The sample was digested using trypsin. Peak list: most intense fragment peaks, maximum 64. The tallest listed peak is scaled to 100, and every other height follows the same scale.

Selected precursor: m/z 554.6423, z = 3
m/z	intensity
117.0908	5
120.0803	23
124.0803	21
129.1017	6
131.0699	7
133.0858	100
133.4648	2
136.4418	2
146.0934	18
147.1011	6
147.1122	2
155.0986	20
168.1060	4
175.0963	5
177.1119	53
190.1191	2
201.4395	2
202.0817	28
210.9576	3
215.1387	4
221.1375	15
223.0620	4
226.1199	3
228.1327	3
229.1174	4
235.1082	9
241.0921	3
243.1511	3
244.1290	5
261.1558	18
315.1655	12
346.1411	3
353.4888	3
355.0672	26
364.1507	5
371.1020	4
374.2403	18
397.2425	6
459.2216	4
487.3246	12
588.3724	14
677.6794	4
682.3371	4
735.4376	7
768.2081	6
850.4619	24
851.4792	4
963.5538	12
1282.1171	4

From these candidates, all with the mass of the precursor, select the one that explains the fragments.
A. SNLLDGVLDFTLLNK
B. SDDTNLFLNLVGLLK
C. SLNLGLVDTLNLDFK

Choose A, SNLLDGVLDFTLLNK. Number of matched b and y ions: 10 for A, 1 for B and 3 for C.

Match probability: 0.99
Ions assigned: immonium F = 120.0803, y1-H2O+ = 129.1017, y1+ = 147.1122, b2+ = 202.0817, y2-NH3+ = 244.1290, y2+ = 261.1558, b3+ = 315.1655, int(DFT-H2O) = 346.1411, int(DFT) = 364.1507, y3+ = 374.2403, y4+ = 487.3246, y5+ = 588.3724, b7-NH3+ = 682.3371, y6+ = 735.4376, y7+ = 850.4619, y7+ isotope = 851.4792, y8+ = 963.5538